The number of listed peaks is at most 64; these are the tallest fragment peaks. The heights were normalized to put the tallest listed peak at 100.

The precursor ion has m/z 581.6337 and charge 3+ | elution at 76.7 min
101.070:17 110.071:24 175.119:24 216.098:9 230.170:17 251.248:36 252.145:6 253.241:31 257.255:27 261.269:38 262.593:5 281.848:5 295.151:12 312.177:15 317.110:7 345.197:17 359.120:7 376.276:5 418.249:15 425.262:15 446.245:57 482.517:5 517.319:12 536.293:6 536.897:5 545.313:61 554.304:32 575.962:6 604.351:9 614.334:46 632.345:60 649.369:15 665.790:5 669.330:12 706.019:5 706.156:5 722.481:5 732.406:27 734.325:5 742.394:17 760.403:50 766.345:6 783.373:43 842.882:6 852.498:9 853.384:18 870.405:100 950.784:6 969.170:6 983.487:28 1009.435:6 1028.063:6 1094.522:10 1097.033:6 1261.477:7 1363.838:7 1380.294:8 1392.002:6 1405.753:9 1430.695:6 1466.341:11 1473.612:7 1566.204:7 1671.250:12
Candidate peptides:
  (tmt)-DTVSQLSNDEIHR - almost certain
PTMs: a TMT 6/10/11-plex tag on the N-terminus
Formula: C69[13C]4H120N21[15N]O27
Calculated monoisotopic mass: 1741.8798 Da
Share of listed intensity explained: 70%
Bond coverage: 12 of 12
Protein: Uncharacterized protein (MGAL_10B086824, A0A8B6F9D5)
Location: 51-63
Measured neutral mass: 1741.879 Da
Order taken from the database: none
Explained peaks:
y7	870.41
b3	545.31
b4	632.35
b2	446.25
b5	760.40
b4-H2O	614.33
y6	783.37
y4	554.30
y8	983.49
a5	732.41
y1	175.12
Imm-H	110.07
y7-NH3	853.38
b1	345.20
cleaved tag	230.17
b5-H2O	742.39
Imm-Q	101.07
y2	312.18
y3	425.26
a2	418.25
y2-NH3	295.15
a3	517.32
y5	669.33
y9-NH3	1094.52
a4	604.35
internal SQ	216.10
internal SND	317.11
internal NDE	359.12
y6-NH3	766.35
y4-H2O	536.29
precursor-NH3+++	575.96

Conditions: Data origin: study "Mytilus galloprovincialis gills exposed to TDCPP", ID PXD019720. Source organism: Mytilus galloprovincialis. Sample details: run type: fraction series; material: gills; mixed conditions: control, solvent control (acetone) and TDCPP 10 µg/L at 7 and 28 days; extract: high pH reversed-phase peptide fraction; fraction: fraction 4. Protease: trypsin. MS instrument: LTQ Orbitrap Elite.